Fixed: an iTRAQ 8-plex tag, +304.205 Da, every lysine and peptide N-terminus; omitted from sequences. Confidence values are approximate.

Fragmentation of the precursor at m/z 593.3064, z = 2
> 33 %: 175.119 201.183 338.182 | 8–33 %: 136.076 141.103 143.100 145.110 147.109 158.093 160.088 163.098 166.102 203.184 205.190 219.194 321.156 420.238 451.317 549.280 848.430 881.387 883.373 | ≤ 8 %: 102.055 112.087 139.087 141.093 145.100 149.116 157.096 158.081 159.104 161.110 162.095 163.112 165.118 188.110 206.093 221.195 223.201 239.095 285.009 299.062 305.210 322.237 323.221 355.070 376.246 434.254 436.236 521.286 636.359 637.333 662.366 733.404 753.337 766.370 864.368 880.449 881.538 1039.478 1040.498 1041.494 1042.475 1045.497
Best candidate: DEIADYR, near certain
Modified residues: only the fixed ones | Molecular formula: C44[13C]7H80N13[15N]O18 | Monoisotopic mass: 1184.5980 Da | Mass error: +0.2 ppm | Explained intensity: 43% | Backbone bonds with an ion: 6 of 6 | Protein: Neurofilament medium chain a (A0A3Q1HS12) | Protein positions: 308-314 | Organism: Acanthochromis polyacanthus | Order not shown by the fragments: none
Explained peaks:
102.055,imm. E
112.087,imm. R-NH3
136.076,imm. Y
158.093,y1-NH3
175.119,y1
305.210,tag ion
321.156,y2-NH3
338.182,y2
420.238,b1
521.286,a2
549.280,b2
637.333,y5
662.366,b3
733.404,b4
766.370,y6
848.430,b5

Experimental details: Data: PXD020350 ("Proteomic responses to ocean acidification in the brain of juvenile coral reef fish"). Sample species: Acanthochromis polyacanthus. Sample details: material: whole brain; time: juvenile, 5 weeks old; extract: protein, tryptic peptides, SCX fractionated; mixed channels: control and elevated CO2 (short-term, long-term, inter-generational) for sensitive and tolerant parental phenotypes. Cleaved with trypsin. The mass spectrometer used for acquisition was Q Exactive HF.